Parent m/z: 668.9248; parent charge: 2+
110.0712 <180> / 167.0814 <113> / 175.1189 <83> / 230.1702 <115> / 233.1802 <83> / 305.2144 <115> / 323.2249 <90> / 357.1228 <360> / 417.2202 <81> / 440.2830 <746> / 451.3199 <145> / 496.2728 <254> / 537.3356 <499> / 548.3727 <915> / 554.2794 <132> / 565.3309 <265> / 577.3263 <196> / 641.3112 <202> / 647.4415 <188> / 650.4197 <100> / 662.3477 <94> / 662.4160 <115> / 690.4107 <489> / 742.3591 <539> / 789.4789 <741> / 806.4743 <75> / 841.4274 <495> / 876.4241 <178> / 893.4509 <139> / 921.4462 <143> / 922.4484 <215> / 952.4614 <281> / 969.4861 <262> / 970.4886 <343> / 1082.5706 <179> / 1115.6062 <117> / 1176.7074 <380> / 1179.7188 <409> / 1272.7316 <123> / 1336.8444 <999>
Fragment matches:
451.3199	y1
548.3727	y2
647.4415	y3
577.3263	b3
690.4107	b4
789.4789	b5
662.4160	a4
1336.8444	prec
305.2144	cleaved tag
Top hit: [+304.2071]-GNTIVPK[+304.2071] 98%
PTMs: a TMTpro tag on the N-terminus and a TMTpro tag on K7
Chemical formula: C48[13C]14H107N11[15N]4O16
Monoisotopic mass: 1335.8371 Da
Explained intensity: 35%
Backbone bonds with an ion: 4 of 6
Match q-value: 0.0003

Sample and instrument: The sample derives from Rattus norvegicus. Recorded for this sample: material: hippocampus; time: aged (70 weeks old at start); tmt mix: ethanol gavage and water gavage rats; fraction: 10. The peptides come from proteins digested with trypsin. Spectra were acquired on Q Exactive HF.